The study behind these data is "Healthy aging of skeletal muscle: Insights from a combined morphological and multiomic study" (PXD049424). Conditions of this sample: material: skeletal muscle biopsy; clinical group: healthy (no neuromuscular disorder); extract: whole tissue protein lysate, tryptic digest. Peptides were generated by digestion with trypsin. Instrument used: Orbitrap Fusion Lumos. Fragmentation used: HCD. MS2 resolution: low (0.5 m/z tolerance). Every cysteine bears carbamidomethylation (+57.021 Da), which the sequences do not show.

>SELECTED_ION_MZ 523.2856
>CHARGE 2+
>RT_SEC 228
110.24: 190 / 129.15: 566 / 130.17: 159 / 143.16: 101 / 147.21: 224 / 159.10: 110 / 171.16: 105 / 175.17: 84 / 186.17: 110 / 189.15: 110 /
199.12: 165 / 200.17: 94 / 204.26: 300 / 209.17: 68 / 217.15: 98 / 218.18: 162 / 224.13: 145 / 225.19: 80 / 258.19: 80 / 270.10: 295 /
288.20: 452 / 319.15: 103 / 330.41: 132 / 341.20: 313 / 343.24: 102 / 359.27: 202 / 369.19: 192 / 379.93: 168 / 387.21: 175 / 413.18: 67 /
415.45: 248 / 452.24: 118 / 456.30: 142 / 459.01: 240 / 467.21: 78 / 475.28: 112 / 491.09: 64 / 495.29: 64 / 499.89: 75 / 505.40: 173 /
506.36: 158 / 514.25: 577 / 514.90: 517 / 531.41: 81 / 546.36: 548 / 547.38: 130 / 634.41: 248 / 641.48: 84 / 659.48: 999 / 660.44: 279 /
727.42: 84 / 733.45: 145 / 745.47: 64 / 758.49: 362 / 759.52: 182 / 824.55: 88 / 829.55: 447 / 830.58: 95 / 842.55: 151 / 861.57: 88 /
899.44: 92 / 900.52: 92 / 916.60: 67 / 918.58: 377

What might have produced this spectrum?
ESAVIARDGK
Reliability: 0.99
Competing matches: none

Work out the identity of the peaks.
y6: 659.48
precursor-H2O++: 514.25
y1-H2O: 129.15
y5: 546.36
b3: 288.20
y8: 829.55
y7: 758.49
y2: 204.26
b3-H2O: 270.10
y6 isotope: 660.44
y8++: 415.45
y9++: 459.01
y1: 147.21
a4: 359.27
b4-H2O: 369.19
y7 isotope: 759.52
b4: 387.21
y7++: 379.93
b2-H2O: 199.12
b8: 842.55
y6++: 330.41
y5 isotope: 547.38
y4: 475.28
y2-H2O: 186.17
a2: 189.15
y3: 319.15
b2: 217.15
y8 isotope: 830.58
b9: 899.44
b8-H2O: 824.55
y6-H2O: 641.48
b7: 727.42
y9: 916.60